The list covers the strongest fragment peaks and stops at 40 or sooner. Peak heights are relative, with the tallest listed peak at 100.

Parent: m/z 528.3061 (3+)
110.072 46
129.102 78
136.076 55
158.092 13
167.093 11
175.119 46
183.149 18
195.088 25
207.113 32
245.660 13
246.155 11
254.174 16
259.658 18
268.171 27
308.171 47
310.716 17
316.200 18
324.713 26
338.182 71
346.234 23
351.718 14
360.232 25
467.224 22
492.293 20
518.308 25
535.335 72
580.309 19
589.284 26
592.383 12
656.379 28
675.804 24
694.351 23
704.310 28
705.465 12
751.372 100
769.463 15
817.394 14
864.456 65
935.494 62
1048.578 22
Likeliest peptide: KVIGHLALGNLEYR (0.99)
Modifications: none
Theoretical neutral mass: 1581.8991 Da
Matched intensity: 69%
Bonds covered: 9 of 13
From protein: ATP synthase gamma chain (atpG, B6EHG5)
Location: 51-64
Protein's organism: Aliivibrio salmonicida
Precursor neutral mass: 1581.896 Da
Explained peaks: 175.12 = y1 +R, 338.18 = y2 +Y, 467.22 = y3 +E, 580.31 = y4 +L, 694.35 = y5 +N, 751.37 = y6 +G, 864.46 = y7 +L, 935.49 = y8 +A, 1048.58 = y9 +L, 535.34 = b5, 268.17 = b5++, 324.71 = b6++ +L, 360.23 = b7++ +A, 158.09 = y1-NH3, 518.31 = b5-NH3, 259.66 = b5-NH3++, 316.20 = b6-NH3++, 351.72 = b7-NH3++, 167.09 = GH-CO internal, 195.09 = GH internal, 308.17 = IGH internal, 110.07 = immonium H, 136.08 = immonium Y
Further peaks fit a co-eluting peptide: KPM[+15.9949]ALVILDGYGHR (3+), giving 589.28 = y5, 656.38 = b6, 704.31 = y6, 769.46 = b7, 817.39 = y7

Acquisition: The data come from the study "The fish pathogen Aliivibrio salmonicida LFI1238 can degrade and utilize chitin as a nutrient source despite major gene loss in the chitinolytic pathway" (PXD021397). Sample source (organism): Aliivibrio salmonicida LFI1238. Experimental condition: strain: LFI1238; medium: minimal medium with 1% beta-chitin as sole carbon source; time: mid-exponential phase. For digestion, trypsin was used. Note that the data were acquired on Q Exactive with HCD fragmentation.